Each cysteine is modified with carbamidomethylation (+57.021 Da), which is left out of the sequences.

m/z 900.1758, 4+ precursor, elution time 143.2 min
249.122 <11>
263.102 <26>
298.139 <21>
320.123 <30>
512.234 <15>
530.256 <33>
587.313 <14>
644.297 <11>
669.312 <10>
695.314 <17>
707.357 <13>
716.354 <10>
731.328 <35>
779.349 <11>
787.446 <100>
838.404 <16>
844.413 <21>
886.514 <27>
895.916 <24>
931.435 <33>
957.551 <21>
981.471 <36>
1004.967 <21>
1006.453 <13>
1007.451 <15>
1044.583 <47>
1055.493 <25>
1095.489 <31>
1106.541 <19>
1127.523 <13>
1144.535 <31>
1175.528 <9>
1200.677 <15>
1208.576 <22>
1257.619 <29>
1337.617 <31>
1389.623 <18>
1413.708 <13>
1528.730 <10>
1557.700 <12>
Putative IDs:
1. FDGASNGTKPEAVDVTFADFDGVLYHISNPNGDK (0.99)
Mods: none | Elemental formula: C159H233N41O55 | Calculated mass: 3596.6696 Da | Precursor error: +1.3 ppm | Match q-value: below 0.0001 | From protein: Arp2/3 complex 34 kDa subunit (ARPC2, A0A671WW86) | Measured neutral mass: 3596.674 Da
Peak labels:
249.122 <11> = int. TF
263.102 <26> = b2
298.139 <21> = int. PEA
320.123 <30> = b3
512.234 <15> = int. PEAVD
530.256 <33> = y5
587.313 <14> = unassigned
644.297 <11> = y6
669.312 <10> = unassigned
695.314 <17> = b14^2
707.357 <13> = y13^2
716.354 <10> = unassigned
731.328 <35> = y7
779.349 <11> = unassigned
787.446 <100> = unassigned
838.404 <16> = y15^2
844.413 <21> = y8
886.514 <27> = unassigned
895.916 <24> = y16^2
931.435 <33> = y17^2
957.551 <21> = unassigned
981.471 <36> = y9
1004.967 <21> = y18^2
1006.453 <13> = unassigned
1007.451 <15> = unassigned
1044.583 <47> = unassigned
1055.493 <25> = y19^2
1095.489 <31> = unassigned
1106.541 <19> = unassigned
1127.523 <13> = unassigned
1144.535 <31> = y10
1175.528 <9> = b12
1200.677 <15> = unassigned
1208.576 <22> = unassigned
1257.619 <29> = y11
1337.617 <31> = unassigned
1389.623 <18> = b14
1413.708 <13> = y13
1528.730 <10> = y14
1557.700 <12> = unassigned

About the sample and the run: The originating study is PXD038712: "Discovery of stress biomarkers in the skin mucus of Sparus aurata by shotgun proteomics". The biological material was derived from Sparus aurata. Recorded for this sample: material: skin mucus; treatment: hypoxia. Protein digestion was performed with trypsin. The instrument in this experiment was Q Exactive.